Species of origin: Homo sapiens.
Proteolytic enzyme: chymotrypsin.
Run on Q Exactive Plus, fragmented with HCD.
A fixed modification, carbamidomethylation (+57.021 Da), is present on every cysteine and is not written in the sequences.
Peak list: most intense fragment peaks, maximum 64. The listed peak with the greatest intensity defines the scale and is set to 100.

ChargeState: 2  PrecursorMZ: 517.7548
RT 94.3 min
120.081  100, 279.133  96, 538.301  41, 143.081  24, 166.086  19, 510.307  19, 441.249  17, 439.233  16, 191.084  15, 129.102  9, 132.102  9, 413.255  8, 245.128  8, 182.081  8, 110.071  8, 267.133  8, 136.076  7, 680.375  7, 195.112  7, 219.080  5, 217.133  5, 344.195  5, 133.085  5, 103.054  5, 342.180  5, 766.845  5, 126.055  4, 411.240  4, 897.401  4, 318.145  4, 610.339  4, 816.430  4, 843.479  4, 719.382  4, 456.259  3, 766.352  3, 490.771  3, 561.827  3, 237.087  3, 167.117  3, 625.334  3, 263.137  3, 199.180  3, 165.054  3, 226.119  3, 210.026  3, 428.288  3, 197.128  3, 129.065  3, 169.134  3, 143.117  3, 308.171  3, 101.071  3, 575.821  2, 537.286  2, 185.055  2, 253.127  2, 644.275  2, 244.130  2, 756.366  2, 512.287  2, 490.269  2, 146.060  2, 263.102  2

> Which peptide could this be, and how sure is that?
SMPPPFVPY
Posterior probability: 95%

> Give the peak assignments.
120.081 is immonium F, 136.076 is immonium Y, 167.117 is int PP-CO, 169.134 is int VP-CO, 182.081 is y1, 191.084 is a2, 195.112 is int PP, 197.128 is int VP, 217.133 is int PF-CO, 219.080 is b2, 245.128 is int PF, 279.133 is y2, 342.180 is int PPF, 344.195 is int PFV, 439.233 is int PPPF, 441.249 is int PPFV, 538.301 is int PPPFV, 719.382 is y6, 756.366 is b7, 816.430 is y7